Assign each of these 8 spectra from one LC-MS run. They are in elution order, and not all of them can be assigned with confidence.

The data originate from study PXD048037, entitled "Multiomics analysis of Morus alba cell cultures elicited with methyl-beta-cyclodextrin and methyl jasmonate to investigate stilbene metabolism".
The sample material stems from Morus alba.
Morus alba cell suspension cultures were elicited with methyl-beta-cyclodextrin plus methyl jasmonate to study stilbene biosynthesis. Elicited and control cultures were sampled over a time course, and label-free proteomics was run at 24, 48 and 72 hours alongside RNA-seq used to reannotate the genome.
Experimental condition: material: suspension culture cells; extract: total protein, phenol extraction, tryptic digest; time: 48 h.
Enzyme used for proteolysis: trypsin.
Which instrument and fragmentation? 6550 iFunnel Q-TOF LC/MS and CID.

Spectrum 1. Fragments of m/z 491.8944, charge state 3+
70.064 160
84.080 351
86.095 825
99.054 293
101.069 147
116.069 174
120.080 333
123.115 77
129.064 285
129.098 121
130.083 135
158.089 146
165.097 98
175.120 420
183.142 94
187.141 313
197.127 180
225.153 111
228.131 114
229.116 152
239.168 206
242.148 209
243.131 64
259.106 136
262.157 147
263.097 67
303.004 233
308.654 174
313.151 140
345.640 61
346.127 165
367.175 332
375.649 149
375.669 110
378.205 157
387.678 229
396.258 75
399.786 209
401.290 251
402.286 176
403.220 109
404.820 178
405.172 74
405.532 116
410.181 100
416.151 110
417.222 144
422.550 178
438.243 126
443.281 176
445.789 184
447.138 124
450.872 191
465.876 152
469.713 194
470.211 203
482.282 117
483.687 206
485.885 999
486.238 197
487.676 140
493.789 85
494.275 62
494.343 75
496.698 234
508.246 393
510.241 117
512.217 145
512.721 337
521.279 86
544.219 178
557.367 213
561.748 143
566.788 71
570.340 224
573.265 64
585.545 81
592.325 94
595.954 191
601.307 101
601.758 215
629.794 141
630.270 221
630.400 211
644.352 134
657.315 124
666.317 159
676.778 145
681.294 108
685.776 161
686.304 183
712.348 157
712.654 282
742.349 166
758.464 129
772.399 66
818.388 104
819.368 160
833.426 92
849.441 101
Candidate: LTGPIPDSFGEFR with a calcium ion in place of two protons (+37.947 Da) (unlocalised) (confidence 70%)
Observed mass: 1472.661 Da
Peak labels: {"immonium P": 70.064, "immonium L/I": 86.095, "immonium F": 120.080, "y1+": 175.120, "a2+": 187.141, "b2-H2O+": 197.127, "precursor-H2O+++": 485.885, "y8++": 496.698, "y4+": 508.246, "y10++": 601.758, "y11++": 630.270, "y6+": 742.349, "b8+": 819.368}

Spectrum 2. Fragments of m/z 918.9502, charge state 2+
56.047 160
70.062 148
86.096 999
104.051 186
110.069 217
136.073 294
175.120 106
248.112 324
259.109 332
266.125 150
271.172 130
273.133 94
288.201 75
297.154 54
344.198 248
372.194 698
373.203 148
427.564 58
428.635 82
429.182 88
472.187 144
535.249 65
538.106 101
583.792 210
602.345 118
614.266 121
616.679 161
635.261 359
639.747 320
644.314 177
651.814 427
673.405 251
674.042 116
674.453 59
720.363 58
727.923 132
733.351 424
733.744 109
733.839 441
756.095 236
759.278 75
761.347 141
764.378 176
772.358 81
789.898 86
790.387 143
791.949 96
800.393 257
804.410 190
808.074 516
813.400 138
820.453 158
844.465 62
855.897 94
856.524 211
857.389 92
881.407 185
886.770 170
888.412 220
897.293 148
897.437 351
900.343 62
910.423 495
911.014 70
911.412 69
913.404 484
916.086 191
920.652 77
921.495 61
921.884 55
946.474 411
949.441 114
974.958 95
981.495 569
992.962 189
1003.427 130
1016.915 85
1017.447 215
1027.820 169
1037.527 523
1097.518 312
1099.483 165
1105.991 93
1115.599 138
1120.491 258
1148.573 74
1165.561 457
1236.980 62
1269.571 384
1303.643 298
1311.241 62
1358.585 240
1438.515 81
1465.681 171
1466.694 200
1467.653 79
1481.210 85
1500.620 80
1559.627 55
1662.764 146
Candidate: (fo)-VMLYHQGC(cam)FAGGTVLR (confidence 80%)
Observed mass: 1835.886 Da
Peak labels: {"immonium L/I": 86.096, "immonium M": 104.051, "immonium H": 110.069, "immonium Y": 136.073, "y1+": 175.120, "b2+": 259.109, "y2-NH3+": 271.172, "y2+": 288.201, "a3+": 344.198, "b3+": 372.194, "internal YHQ": 429.182, "b4+": 535.249, "y12++": 651.814, "y7+": 673.405, "y13++": 733.351, "y14++": 789.898, "y8+": 820.453, "b7+": 857.389, "precursor-NH3++": 910.423, "b8+": 1017.447, "y10+": 1037.527, "y11-NH3+": 1148.573, "y11+": 1165.561, "y13+": 1465.681, "y13+ iso1": 1466.694, "b15+": 1662.764}

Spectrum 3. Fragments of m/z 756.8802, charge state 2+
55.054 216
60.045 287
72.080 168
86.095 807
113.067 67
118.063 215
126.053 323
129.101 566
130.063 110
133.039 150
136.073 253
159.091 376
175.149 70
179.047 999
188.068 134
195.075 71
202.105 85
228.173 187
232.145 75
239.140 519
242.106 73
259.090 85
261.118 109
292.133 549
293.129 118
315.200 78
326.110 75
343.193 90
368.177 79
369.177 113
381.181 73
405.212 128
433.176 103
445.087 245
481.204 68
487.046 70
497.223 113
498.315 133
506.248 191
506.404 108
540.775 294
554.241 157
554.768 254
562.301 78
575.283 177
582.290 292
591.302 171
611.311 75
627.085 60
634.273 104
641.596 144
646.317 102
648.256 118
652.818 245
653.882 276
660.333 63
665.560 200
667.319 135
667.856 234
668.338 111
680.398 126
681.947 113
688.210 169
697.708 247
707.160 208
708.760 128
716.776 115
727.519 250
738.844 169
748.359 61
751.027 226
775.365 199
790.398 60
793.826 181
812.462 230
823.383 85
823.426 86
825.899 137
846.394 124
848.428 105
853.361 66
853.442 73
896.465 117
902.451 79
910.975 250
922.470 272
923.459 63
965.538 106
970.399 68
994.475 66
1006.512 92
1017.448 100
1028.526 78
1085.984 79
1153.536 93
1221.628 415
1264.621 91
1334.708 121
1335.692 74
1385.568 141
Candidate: VKDPYGYVWLIC(cam) (confidence 99%)
Monoisotopic mass: 1511.7483 Da
Precursor error: -1.6 ppm
Backbone bonds with an ion: 8 of 11
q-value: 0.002
Observed mass: 1511.746 Da
Order taken from the database: V1-K2, P4-G6
Peak labels: {"immonium V": 72.080, "immonium L/I": 86.095, "immonium Y": 136.073, "immonium W": 159.091, "y1+": 179.047, "b2+": 228.173, "y2+": 292.133, "a3+": 315.200, "b3+": 343.193, "y3+": 405.212, "internal PYGY": 481.204, "b9++": 554.768, "internal YVWL": 562.301, "y4+": 591.302, "b10++": 611.311, "b6+": 660.333, "b11++": 667.856, "precursor-NH3++": 748.359, "b7+": 823.383, "y6+": 853.442, "b8+": 922.470, "b10+": 1221.628, "b11+": 1334.708}

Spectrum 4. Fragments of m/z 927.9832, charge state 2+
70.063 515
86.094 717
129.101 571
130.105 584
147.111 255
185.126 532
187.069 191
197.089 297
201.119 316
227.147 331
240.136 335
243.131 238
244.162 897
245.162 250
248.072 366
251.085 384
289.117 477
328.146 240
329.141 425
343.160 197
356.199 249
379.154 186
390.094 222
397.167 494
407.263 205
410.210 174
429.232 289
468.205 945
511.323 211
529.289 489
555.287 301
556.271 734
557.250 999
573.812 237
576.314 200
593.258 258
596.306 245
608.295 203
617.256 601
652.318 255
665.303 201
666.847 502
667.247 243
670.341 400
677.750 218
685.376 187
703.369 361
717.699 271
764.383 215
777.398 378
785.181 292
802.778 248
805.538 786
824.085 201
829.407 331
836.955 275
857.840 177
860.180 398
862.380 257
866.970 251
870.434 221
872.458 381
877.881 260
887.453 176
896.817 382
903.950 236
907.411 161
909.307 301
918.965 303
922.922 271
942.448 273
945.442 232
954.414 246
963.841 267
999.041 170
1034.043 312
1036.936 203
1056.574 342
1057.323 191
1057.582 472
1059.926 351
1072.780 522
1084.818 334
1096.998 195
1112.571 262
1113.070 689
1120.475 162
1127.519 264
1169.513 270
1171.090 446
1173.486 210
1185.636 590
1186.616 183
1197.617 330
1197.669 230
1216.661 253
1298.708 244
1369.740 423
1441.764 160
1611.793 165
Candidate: (fo)-LGESAAIEALKEWGQPK (confidence 45%) / (fo)-LGESAAIEAIKEWGQPK (confidence 45%)
Observed mass: 1853.952 Da
Peak labels, assuming the first: {"immonium P": 70.063, "immonium L/I": 86.094, "y1-H2O+": 129.101, "y1+": 147.111, "y2+": 244.162, "b3+": 328.146, "b4-H2O+": 397.167, "b5-H2O+": 468.205, "b6+": 557.250, "b7-H2O+": 652.318, "b7+": 670.341, "y12++": 685.376, "b9+": 870.434, "y7+": 872.458, "precursor-H2O++": 918.965, "y9+": 1056.574, "y10+": 1185.636, "y11+": 1298.708, "y12+": 1369.740, "b15+": 1611.793}

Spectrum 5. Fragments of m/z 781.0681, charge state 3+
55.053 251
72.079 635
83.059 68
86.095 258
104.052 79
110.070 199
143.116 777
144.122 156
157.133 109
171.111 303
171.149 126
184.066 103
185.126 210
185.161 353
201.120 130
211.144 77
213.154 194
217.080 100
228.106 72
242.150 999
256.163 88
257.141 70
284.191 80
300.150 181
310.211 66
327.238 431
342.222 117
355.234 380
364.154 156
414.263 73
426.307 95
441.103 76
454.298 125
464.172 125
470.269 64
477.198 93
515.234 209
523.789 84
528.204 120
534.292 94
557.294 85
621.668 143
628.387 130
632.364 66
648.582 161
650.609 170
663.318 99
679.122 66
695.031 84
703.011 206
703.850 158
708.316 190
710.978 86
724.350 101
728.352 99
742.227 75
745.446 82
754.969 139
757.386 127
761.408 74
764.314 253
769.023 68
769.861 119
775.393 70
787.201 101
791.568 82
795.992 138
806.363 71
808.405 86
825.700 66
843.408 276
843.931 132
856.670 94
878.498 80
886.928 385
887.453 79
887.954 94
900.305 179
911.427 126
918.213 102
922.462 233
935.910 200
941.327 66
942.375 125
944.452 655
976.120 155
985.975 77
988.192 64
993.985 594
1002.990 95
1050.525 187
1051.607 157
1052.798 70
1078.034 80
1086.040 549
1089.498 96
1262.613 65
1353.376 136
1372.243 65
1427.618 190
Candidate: AVALVDSFNYTDHYLSSILGR (confidence 90%)
Monoisotopic mass: 2340.1750 Da
Precursor error: +3.2 ppm
Backbone bonds with an ion: 9 of 20
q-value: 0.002
Observed mass: 2340.182 Da
Order taken from the database: F8-Y14, S16-R21
Peak labels: {"immonium V": 72.079, "immonium L/I": 86.095, "immonium H": 110.070, "a2+": 143.116, "internal AL-CO": 157.133, "b2+": 171.111, "internal AL": 185.126, "internal TD": 217.080, "b3+": 242.150, "a4+": 327.238, "b4+": 355.234, "a5+": 426.307, "b5+": 454.298, "y6+": 632.364, "y12-H2O++": 703.850, "y7+": 745.446, "y20+++": 757.386, "precursor-NH3+++": 775.393, "y14++": 843.408, "y15++": 886.928, "y16++": 944.452, "y17++": 993.985, "y18++": 1050.525, "y19++": 1086.040}

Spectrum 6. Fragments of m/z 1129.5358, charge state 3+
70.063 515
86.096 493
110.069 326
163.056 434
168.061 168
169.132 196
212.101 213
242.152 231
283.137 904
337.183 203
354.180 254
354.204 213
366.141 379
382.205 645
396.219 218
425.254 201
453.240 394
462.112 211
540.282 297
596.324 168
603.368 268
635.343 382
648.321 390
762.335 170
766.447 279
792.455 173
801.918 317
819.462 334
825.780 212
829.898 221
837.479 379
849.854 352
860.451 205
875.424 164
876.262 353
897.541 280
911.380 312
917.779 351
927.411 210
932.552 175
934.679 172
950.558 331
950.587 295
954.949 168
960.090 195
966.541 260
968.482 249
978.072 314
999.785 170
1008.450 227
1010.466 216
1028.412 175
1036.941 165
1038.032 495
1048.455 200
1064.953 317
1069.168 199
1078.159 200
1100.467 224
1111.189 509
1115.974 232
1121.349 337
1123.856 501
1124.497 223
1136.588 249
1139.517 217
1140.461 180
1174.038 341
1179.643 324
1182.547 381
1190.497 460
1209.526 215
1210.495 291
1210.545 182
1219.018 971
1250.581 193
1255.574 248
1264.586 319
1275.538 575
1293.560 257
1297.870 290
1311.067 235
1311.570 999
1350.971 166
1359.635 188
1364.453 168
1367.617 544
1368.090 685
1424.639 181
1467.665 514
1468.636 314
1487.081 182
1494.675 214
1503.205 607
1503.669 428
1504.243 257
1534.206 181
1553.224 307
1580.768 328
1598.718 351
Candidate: GGPAVASILAIGTANPDNFFNQADYPDYYFR with a sodium ion in place of a proton (+21.982 Da); the site is not settled (confidence 40%)
Observed mass: 3385.586 Da
Peak labels: {"immonium P": 70.063, "immonium L/I": 86.096, "b3+": 212.101, "b4+": 283.137, "b5+": 382.205, "b6+": 453.240, "b7+": 540.282, "b8-H2O+": 635.343, "y4+": 648.321, "b9+": 766.447, "b10-H2O+": 819.462, "b10+": 837.479, "b11-H2O+": 932.552, "b11+": 950.558, "precursor-NH3+++": 1123.856, "y19++": 1190.497, "y9+": 1209.526, "y20-NH3++": 1210.495, "y20++": 1219.018, "y21++": 1275.538, "y22++": 1311.067, "y23++": 1367.617, "y25++": 1467.665, "y26-NH3++": 1494.675, "y26++": 1503.205, "y12+": 1598.718}

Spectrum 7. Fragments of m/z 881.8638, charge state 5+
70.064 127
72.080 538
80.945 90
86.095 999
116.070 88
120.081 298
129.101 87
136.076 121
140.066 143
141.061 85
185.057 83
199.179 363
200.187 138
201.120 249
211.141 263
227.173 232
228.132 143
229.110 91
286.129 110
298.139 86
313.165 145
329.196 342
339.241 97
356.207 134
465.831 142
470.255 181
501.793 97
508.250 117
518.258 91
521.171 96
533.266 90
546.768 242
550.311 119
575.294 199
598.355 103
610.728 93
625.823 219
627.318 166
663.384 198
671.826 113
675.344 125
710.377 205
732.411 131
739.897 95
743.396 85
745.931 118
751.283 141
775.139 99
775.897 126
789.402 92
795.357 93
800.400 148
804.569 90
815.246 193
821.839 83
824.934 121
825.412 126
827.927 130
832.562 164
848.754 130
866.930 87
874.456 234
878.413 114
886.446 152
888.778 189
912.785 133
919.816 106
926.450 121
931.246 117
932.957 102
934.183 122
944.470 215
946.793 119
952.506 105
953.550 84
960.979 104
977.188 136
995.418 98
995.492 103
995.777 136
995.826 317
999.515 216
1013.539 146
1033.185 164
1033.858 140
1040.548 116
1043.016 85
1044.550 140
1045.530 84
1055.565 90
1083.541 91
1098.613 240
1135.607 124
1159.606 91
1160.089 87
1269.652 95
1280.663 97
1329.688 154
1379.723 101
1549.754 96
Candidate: LLEPIKEQFPIISYADFYQLAGVVAVEVTGGPEVPFHPGR with a sodium ion in place of a proton (+21.982 Da) (unlocalised) (confidence 40%)
Observed mass: 4404.283 Da
Peak labels: {"immonium P": 70.064, "immonium V": 72.080, "immonium L/I": 86.095, "immonium F": 120.081, "immonium Y": 136.076, "a2+": 199.179, "b2+": 227.173, "internal AGV": 228.132, "y3+": 329.196, "internal PIK": 339.241, "y11++": 575.294, "y12++": 625.823, "y13++": 675.344, "y6+": 710.377, "b13-H2O++": 745.931, "y15++": 789.402, "y16++": 824.934, "y17++": 874.456, "y19++": 952.506, "y28+++": 995.492, "y28+++ iso1": 995.826, "y29+++": 1033.185, "y21++": 1044.550, "b9+": 1098.613, "b19++": 1159.606, "y35+++": 1280.663, "b23++": 1329.688}

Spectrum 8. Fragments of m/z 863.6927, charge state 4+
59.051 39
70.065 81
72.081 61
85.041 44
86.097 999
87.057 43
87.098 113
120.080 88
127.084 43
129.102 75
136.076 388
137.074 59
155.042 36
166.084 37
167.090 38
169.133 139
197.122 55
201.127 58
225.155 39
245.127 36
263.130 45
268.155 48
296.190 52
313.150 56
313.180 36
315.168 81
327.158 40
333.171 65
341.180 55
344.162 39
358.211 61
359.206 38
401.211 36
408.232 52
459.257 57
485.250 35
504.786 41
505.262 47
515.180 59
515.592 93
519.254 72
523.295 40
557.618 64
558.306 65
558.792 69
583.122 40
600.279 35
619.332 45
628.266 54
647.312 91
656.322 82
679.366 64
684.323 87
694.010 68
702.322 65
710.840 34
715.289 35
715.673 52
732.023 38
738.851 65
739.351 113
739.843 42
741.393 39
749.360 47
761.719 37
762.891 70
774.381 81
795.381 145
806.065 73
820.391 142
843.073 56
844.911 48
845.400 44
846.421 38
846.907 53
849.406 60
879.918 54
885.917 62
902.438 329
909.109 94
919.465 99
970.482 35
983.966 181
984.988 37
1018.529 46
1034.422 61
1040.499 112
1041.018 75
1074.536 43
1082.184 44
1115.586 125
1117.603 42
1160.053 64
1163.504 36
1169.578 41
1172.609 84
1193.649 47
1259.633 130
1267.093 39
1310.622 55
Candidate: (fo)-HYADLSAKPFFNGLVDYIISGPVVAMVWEGK (confidence 75%)
Observed mass: 3450.742 Da
Peak labels: {"immonium P": 70.065, "immonium V": 72.081, "immonium L/I": 86.097, "immonium L/I iso1": 87.098, "immonium F": 120.080, "y1-H2O+": 129.102, "immonium Y": 136.076, "y3++": 167.090, "internal PF": 245.127, "y3-H2O+": 315.168, "y3+": 333.171, "internal SGPV": 341.180, "internal DYII": 505.262, "b4+": 515.180, "y4+": 519.254, "y10++": 558.306, "b5+": 628.266, "b17+++": 656.322, "b18+++": 694.010, "b6+": 715.289, "b13++": 738.851, "b13++ iso1": 739.351, "y6+": 749.360, "b14++": 795.381, "y7+": 820.391, "b15++": 844.911, "b16++": 902.438, "y8+": 919.465, "b17++": 983.966, "y9+": 1018.529, "b18++": 1040.499, "y10+": 1115.586, "b21-H2O++": 1160.053, "y11+": 1172.609, "y12+": 1259.633}